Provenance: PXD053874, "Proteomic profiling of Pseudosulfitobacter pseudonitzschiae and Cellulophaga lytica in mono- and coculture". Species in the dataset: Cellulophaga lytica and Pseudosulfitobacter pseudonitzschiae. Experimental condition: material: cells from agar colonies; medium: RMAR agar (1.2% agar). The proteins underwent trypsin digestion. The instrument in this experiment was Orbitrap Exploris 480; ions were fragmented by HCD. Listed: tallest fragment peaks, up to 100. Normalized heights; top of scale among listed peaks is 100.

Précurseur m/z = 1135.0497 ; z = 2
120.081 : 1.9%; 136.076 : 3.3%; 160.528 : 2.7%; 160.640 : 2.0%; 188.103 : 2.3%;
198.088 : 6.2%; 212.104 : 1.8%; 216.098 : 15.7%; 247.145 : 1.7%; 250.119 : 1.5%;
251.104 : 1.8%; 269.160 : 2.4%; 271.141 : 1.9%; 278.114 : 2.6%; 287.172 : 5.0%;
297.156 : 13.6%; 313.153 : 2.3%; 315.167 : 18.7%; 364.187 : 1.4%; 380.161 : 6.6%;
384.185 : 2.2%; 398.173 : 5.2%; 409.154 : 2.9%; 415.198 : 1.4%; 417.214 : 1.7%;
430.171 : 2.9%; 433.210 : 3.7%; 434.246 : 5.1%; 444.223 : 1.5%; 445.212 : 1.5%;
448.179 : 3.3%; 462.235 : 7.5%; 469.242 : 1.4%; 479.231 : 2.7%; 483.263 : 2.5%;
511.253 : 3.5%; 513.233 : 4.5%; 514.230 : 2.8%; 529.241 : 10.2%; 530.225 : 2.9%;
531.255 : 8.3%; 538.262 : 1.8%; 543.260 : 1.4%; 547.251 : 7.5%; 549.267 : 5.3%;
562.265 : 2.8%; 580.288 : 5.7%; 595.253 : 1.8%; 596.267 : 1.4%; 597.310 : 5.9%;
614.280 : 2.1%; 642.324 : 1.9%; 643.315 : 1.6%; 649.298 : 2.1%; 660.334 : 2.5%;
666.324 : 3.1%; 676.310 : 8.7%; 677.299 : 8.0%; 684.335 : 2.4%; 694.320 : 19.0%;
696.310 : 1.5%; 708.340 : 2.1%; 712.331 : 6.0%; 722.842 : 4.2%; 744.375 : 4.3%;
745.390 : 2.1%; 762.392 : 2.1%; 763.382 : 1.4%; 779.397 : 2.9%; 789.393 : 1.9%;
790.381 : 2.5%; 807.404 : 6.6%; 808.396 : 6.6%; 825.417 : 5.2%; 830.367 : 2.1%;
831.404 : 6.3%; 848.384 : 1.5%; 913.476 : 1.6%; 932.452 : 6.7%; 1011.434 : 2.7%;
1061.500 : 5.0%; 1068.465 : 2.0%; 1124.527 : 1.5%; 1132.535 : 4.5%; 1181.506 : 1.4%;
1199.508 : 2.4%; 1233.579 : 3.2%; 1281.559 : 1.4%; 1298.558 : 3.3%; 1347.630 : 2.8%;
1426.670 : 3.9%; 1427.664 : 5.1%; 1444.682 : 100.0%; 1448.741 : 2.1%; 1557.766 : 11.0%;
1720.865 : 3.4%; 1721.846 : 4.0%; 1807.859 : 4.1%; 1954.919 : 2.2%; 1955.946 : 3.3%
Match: NTVFSYIPNTAETSFYGMVK (high, 99%)
Mods: none
Formula: C104H153N23O32S
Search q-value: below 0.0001
Protein match: Amidophosphoribosyltransferase (Celly_1248, F0RGP7)
Protein's organism: Cellulophaga lytica
Precursor neutral mass: 2268.085 Da
Order taken from the database: N1-T2, G17-K20
Matched peaks: 120.08 F immonium; 136.08 Y immonium; 188.10 a2; 198.09 b2-H2O; 212.10 int(PN); 216.10 b2; 247.15 int(VF); 251.10 int(SY); 287.17 a3; 297.16 b3-H2O; 313.15 int(PNT); 315.17 b3; 364.19 int(SYI); 380.16 int(FSY-H2O); 398.17 int(FSY); 417.21 y4-NH3; 434.25 y4; 444.22 b4-H2O; 445.21 b4-NH3; 462.24 b4; 511.25 int(FSYI); 513.23 int(PNTAE); 531.26 b5-H2O; 549.27 b5; 580.29 y5-NH3; 597.31 y5; 614.28 int(PNTAET); 684.34 a6; 694.32 b6-H2O; 712.33 b6; 722.84 y13^2; 744.38 y6; 807.40 b7-H2O; 808.40 b7-NH3; 825.42 b7; 831.40 y7; 932.45 y8; 1061.50 y9; 1132.54 y10; 1233.58 y11; 1347.63 y12; 1426.67 y13-H2O; 1427.66 y13-NH3; 1444.68 y13; 1557.77 y14; 1807.86 y16; 1954.92 y17